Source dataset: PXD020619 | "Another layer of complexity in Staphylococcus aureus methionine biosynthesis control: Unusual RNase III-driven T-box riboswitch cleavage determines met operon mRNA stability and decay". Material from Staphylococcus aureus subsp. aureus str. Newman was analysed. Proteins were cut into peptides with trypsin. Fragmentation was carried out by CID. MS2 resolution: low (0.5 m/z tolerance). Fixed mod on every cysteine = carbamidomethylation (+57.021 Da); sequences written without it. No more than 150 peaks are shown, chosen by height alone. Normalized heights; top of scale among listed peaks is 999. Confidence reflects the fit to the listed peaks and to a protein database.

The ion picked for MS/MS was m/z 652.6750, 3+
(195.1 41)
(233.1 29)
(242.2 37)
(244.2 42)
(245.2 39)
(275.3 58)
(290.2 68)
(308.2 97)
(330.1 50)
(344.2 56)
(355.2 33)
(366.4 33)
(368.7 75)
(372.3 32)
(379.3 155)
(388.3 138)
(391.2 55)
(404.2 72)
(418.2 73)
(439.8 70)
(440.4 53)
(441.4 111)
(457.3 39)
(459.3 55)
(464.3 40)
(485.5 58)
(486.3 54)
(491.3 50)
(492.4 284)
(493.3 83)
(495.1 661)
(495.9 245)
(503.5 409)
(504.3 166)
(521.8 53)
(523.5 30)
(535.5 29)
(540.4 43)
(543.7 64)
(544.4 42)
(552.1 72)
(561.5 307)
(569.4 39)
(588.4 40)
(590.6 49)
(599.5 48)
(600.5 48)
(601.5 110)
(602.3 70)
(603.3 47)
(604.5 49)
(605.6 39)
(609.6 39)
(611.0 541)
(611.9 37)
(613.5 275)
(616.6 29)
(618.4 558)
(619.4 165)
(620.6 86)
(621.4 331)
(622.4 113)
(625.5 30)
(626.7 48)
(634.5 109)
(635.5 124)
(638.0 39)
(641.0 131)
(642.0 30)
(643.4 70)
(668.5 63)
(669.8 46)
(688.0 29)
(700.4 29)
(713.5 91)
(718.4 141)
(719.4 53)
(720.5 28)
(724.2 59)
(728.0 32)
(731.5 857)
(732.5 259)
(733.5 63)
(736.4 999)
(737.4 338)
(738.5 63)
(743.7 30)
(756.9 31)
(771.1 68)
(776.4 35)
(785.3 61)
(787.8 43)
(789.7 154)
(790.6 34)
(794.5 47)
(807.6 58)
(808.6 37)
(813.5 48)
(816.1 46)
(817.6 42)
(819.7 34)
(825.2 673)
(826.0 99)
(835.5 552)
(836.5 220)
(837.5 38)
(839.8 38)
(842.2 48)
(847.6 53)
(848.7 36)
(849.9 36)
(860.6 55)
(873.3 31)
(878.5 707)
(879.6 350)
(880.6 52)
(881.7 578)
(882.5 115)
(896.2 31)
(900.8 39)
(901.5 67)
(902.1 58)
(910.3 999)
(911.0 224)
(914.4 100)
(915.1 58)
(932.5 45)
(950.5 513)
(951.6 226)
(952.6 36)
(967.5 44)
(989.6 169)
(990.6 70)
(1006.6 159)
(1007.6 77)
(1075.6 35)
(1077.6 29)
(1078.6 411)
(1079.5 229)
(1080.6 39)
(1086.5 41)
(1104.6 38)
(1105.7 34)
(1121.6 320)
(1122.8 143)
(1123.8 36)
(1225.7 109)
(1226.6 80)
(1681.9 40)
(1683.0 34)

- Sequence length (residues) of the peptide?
  It has 17 residues.

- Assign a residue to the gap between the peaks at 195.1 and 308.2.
  The difference is 113.1, which corresponds to leucine or isoleucine (L/I), residue mass 113.1.

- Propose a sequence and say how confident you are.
  HGIALEDVDQFIDDLKK (99%)

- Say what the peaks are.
  195.1 -> b2 | 275.3 -> y2 | 290.2 -> b3-H2O | 308.2 -> b3 | 379.3 -> b4 | 388.3 -> y3 | 418.2 -> b8^2 | 492.4 -> b5 | 493.3 -> b5 13C | 503.5 -> y4 | 504.3 -> y4 13C | 561.5 -> y9^2 | 611.0 -> y10^2 | 613.5 -> b11^2 | 618.4 -> y5 | 619.4 -> y5 13C | 621.4 -> b6 | 622.4 -> b6 13C | 668.5 -> y11^2 | 713.5 -> y6-H2O | 718.4 -> b7-H2O or b13-H2O^2 | 731.5 -> y6 | 732.5 -> y6 13C | 736.4 -> b7 | 737.4 -> b7 13C | 789.7 -> y13^2 | 825.2 -> y14^2 | 835.5 -> b8 | 836.5 -> b8 13C | 878.5 -> y7 | 879.6 -> y7 13C | 881.7 -> y15^2 | 910.3 -> y16^2 | 932.5 -> b9-H2O | 950.5 -> b9 | 951.6 -> b9 13C | 989.6 -> y8-NH3 | 990.6 -> y8-NH3 13C | 1006.6 -> y8 | 1007.6 -> y8 13C | 1078.6 -> b10 | 1079.5 -> b10 13C | 1121.6 -> y9 | 1122.8 -> y9 13C | 1225.7 -> b11 | 1226.6 -> b11 13C | 1681.9 -> b15 | 1683.0 -> b15 13C

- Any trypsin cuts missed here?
  Cleavage did not occur after K16; the total is 1.

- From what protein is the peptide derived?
  Pyridoxal phosphate homeostasis protein (NWMN_1098, A0A0H3K8A7), residues 129 to 145.